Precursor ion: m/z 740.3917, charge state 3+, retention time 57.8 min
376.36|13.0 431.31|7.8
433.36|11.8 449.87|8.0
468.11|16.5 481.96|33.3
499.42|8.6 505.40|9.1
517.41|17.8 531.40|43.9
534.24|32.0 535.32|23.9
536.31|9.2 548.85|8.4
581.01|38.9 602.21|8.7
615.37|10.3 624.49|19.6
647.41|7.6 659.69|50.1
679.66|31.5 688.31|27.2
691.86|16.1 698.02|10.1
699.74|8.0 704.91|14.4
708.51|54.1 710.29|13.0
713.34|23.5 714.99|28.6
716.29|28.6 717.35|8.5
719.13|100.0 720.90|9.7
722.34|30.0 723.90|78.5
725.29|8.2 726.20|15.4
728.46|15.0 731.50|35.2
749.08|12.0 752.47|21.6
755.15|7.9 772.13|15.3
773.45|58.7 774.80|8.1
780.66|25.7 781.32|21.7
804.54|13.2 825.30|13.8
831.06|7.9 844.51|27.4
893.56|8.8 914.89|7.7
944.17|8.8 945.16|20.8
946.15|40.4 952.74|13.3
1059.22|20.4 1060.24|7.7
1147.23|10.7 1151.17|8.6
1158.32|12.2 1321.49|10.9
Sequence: [TMT6plex]-EYGM[Oxidation]VHVVSQAGGPEGK[TMT6plex], probability 99%
Chemical formula: C91[13C]8H157N23[15N]2O30S; From protein: Signal peptide peptidase-like 2B (SPPL2B, Q8TCT7); Taxon: Homo sapiens; Measured neutral mass: 2218.153 Da; Cleavage: one end was not made by the enzyme; Order taken from the database: E1-M4, P14-E15
Peak labels: y1 376.36 | y2 433.36 | y4 659.69 | y5 716.29 | y6 773.45 | y7 844.51 | y12^2 698.02 | b4 726.20 | b5 825.30 | b6^2 481.96 | b7^2 531.40 | b8^2 581.01 | b9^2 624.49 | b10^2 688.31 | b11^2 723.90 | b12^2 752.47 | b13^2 781.32 | b11-H2O^2 714.99 | b13-H2O^2 772.13 | y5 iso1 717.35

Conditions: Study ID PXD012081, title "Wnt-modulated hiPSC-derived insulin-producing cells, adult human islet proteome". Source organism: Homo sapiens. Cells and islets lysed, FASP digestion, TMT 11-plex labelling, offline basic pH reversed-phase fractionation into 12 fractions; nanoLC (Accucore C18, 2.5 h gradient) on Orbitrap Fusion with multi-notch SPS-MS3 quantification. Digested with trypsin. Spectra were recorded on Orbitrap Fusion using CID fragmentation. Fragments were measured at unit resolution, so match them within 0.5 m/z.